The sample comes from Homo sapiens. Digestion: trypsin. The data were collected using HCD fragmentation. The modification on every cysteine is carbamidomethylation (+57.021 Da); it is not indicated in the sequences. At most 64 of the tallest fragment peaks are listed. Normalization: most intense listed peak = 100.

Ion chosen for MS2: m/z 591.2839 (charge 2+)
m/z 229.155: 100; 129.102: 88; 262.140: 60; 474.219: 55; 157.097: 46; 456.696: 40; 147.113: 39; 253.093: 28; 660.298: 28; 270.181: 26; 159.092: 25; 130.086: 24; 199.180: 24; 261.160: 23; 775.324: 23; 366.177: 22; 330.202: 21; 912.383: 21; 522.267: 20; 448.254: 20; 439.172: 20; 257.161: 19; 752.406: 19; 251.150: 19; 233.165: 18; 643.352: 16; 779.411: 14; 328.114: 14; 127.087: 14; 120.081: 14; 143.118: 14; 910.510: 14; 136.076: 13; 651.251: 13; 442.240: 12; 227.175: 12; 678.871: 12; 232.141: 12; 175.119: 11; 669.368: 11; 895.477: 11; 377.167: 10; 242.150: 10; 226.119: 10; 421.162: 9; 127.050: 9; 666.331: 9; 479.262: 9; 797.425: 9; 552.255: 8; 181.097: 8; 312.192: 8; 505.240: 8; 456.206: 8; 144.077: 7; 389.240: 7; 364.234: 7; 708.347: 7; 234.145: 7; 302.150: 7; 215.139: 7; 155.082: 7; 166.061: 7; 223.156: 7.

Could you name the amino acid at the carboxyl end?
Lysine, i.e. K.

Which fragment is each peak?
{"147.113": "y1", "262.140": "y2", "377.167": "y3", "474.219": "y4", "660.298": "y5", "775.324": "y6", "912.383": "y7", "456.696": "y7²⁺", "157.097": "b1", "270.181": "b2", "522.267": "b4", "708.347": "b5", "130.086": "y1-NH3", "456.206": "y4-H2O", "129.102": "a1", "223.156": "internal LH-CO", "251.150": "internal LH", "253.093": "internal HD", "328.114": "internal PDD", "366.177": "internal LHD", "439.172": "internal HDW", "552.255": "internal LHDW", "159.092": "imm W"}

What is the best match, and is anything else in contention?
[Carbamyl]-ILHDWPDDK - 0.99

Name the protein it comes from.
Probable bifunctional dTTP/UTP pyrophosphatase/methyltransferase protein (ASMTL, O95671), residues 526 to 534.

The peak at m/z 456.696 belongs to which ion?
The peak at m/z 456.696 comes from y7²⁺, that is, the last 7 residues (HDWPDDK), charge 2+.

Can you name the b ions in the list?
b1, b2, b4 and b5.